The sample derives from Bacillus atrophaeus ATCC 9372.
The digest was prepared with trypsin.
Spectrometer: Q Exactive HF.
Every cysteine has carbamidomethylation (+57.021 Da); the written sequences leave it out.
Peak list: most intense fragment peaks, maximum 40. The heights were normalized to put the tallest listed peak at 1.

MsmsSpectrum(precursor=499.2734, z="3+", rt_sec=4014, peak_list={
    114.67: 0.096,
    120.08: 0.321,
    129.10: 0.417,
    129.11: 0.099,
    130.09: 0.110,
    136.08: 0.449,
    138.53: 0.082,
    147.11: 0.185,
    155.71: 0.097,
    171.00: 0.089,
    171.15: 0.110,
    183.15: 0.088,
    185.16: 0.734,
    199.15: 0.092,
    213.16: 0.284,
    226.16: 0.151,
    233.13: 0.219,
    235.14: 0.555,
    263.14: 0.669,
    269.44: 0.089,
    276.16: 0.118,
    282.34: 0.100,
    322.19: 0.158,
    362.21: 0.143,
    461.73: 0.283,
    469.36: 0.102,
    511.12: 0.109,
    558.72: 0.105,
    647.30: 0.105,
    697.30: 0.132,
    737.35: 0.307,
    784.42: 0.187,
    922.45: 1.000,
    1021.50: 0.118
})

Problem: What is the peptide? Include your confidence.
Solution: LVVYVPKEYEEK 99%

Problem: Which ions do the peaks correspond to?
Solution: y1 at 147.11, y2 at 276.16, y5 at 697.30, y7 at 922.45, y7++ at 461.73, y8 at 1021.50, b2 at 213.16, y1-H2O at 129.10, y1-NH3 at 130.09, a2 at 185.16, internal VV-CO at 171.15, internal VV at 199.15, internal PK at 226.16, internal VY-CO at 235.14, internal VY at 263.14, internal PKEYE at 647.30, Y immonium at 136.08

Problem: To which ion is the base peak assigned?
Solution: The annotation at m/z 922.45 is y7, which stands for the last 7 residues (PKEYEEK), charge 1+.